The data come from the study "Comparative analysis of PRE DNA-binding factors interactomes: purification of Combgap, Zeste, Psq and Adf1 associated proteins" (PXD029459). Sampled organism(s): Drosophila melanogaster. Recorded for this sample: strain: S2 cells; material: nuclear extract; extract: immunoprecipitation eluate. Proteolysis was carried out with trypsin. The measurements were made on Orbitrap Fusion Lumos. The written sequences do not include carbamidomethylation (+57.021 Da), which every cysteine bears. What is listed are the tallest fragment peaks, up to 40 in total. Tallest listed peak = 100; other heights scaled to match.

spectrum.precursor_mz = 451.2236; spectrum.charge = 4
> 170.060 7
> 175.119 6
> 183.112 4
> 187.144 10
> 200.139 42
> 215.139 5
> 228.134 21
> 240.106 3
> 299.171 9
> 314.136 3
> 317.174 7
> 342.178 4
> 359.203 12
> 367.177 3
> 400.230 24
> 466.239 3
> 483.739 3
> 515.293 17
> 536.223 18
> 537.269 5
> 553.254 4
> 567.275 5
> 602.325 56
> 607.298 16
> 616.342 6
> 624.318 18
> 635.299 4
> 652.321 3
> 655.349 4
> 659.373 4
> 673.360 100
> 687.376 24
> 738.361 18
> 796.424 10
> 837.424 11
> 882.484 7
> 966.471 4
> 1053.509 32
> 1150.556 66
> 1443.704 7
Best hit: WATHGVPSEVNSHPQR - near certain, 99%
Formula: C78H116N26O24
Monoisotopic mass: 1800.8656 Da
Precursor error: -0.2 ppm
Explained intensity: 37%
Bonds covered: 10 of 15
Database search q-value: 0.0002
Protein match: glutamine--fructose-6-phosphate transaminase (isomerizing) (Gfat2, Q9VAW3)
Residues: 93-108
Organism: Drosophila melanogaster
Stretches of unproven order: W1-T3, H4-G5, S12-H13, P14-Q15
Annotated peaks: y1 at 175.119 | PSE internal at 314.136 | y3 at 400.230 | y8 2+ at 483.739 | b5 at 553.254 | y10-NH3 2+ at 567.275 | y5-NH3 at 607.298 | y5 at 624.318 | b6 at 652.321 | y6 at 738.361 | y7 at 837.424 | y8 at 966.471 | y9 at 1053.509 | y10 at 1150.556 | y13 at 1443.704